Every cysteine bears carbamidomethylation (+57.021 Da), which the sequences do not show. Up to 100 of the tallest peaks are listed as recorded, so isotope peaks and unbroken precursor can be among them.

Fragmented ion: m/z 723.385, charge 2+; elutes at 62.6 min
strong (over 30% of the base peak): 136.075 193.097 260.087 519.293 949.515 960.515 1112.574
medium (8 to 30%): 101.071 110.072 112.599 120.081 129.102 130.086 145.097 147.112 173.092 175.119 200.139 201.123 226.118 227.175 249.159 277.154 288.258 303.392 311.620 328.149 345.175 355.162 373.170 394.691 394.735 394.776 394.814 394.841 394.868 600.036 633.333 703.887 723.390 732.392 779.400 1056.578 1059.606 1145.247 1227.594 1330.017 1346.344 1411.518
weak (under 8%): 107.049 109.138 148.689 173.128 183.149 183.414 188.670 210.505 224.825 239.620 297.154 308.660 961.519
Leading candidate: SGDLLLDVNPQFK
Reliability: 99%
Could also be: nothing close
Formula: C65H104N16O21
Calculated mass: 1444.7562 Da
Share of listed intensity explained: 34%
Cleavages seen: 6 of 12
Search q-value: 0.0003
From protein: Asparagine--tRNA ligase, cytoplasmic (G4LWW1)
Protein positions: 365-377
Measured neutral mass: 1444.755 Da
Order not shown by the fragments: S1-D3, L6-V8, P10-F12
Identified fragments:
| m/z | ion |
|---|---|
| 147.112 | y1+ |
| 519.293 | y4+ |
| 633.333 | y5+ |
| 960.515 | y8+ |
| 260.087 | b3+ |
| 373.170 | b4+ |
| 129.102 | y1-H2O+ |
| 130.086 | y1-NH3+ |
| 277.154 | y2-NH3+ |
| 1056.578 | y9-NH3+ |
| 355.162 | b4-H2O+ |
| 345.175 | a4+ |
| 101.071 | imm Q |
| 120.081 | imm F |
| 961.519 | y8+ isotope |

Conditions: The sample analysed here came from Schistosoma mansoni. Recorded for this sample: material: esophageal fragment of adult worm; time: adult, 45 days after mouse infection. The proteins were cleaved with trypsin. Source instrument: Q Exactive HF.